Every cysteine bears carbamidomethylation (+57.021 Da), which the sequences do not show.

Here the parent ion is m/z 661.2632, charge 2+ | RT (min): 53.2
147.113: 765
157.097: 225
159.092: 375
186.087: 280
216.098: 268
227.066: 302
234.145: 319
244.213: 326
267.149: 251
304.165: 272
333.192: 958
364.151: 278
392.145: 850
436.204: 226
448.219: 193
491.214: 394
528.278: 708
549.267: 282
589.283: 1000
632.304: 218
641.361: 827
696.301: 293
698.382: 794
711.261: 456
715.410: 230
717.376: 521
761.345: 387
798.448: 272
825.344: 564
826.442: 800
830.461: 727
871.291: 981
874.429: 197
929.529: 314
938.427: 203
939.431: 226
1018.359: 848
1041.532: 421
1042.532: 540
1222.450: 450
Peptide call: VGFFCCDSDSK - high, 99%
Formula: C55H80N14O20S2; Calculated monoisotopic mass: 1320.5115 Da; Precursor error: +0.3 ppm; Backbone bonds with an ion: 8 of 10; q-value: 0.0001; Protein: glutamine--tRNA ligase (EHI_062700, C4M1P6); Location: 722-732; Species: Entamoeba histolytica
Ions assigned: 147.113 -> y1, 234.145 -> y2, 436.204 -> y4, 711.261 -> y6, 871.291 -> y7, 1018.359 -> y8, 1222.450 -> y10, 157.097 -> b2, 304.165 -> b3
Looks chimeric with: LREELGQTNIEM(+15.99)TDWK, 3+, precursor 660.32. Ions: 333.192 -> y2, 448.219 -> y3, 528.278 -> b4, 549.267 -> y4, 641.361 -> b5, 696.301 -> y5, 698.382 -> b6, 825.344 -> y6, 826.442 -> b7, 938.427 -> y7, 1041.532 -> b9

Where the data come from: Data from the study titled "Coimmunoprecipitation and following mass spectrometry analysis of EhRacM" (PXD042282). The sample material stems from Entamoeba histolytica HM-1:IMSS. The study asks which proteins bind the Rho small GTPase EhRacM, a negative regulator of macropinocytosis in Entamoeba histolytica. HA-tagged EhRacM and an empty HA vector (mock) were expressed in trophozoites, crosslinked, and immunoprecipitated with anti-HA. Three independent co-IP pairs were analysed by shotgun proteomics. Protease: trypsin. Measured on Orbitrap Fusion Lumos.